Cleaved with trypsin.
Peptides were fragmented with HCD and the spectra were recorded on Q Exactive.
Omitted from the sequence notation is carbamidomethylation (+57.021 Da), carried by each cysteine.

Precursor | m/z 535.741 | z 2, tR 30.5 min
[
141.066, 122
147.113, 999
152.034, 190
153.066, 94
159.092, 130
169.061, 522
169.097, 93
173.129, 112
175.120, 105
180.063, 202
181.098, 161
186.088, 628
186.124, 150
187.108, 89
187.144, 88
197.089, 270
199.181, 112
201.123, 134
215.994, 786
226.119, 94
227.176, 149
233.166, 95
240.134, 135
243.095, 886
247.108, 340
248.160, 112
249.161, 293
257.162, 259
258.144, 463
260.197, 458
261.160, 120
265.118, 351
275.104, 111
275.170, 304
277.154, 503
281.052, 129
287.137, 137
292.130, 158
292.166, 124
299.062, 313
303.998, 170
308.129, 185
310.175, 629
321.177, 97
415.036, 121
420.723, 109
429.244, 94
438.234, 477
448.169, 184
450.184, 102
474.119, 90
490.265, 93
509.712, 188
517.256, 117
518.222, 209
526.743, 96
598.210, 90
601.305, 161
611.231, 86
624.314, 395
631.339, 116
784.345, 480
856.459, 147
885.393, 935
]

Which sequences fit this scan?
GQTCWYQK
Probability: 99%

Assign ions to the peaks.
  147.113 y1
  159.092 imm(W)
  169.061 b2-NH3
  186.088 b2
  257.162 y2-H2O
  258.144 y2-NH3
  275.170 y2
  287.137 b3
  438.234 y3
  611.231 internal TCWY
  624.314 y4
  784.345 y5
  885.393 y6

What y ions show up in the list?
y1, y2, y3, y4, y5 and y6.

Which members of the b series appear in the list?
b2 and b3.

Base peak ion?
Ion: y1. m/z: 147.113. Corresponds to the last residue (K), charge 1+.